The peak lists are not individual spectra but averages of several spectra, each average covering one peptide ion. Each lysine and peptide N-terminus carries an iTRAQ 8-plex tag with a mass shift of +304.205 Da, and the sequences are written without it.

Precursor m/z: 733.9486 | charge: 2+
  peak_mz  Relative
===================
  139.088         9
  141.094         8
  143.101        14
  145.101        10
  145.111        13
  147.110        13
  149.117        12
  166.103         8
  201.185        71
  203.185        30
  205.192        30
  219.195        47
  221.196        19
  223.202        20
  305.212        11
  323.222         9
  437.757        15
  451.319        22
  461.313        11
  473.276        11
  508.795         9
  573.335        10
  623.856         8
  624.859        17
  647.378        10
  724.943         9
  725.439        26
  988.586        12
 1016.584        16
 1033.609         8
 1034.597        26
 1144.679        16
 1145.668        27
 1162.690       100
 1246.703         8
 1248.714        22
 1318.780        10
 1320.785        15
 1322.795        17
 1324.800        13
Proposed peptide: RGEVQAAK [high, 99%]
Modified residues: only the fixed ones
Monoisotopic mass: 1465.8826 Da
Cleavages seen: 5 of 7
Order taken from the database: G2-E3, V4-Q5
Ions assigned: {"451.319": "y1", "461.313": "b1", "647.378": "b3", "437.757": "b5++", "473.276": "b6++", "1016.584": "b7", "508.795": "b7++", "988.586": "a7", "724.943": "precursor-H2O++", "725.439": "precursor-NH3++", "305.212": "cleaved tag"}

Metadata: The sample originates from Escherichia coli. Fragmented using HCD.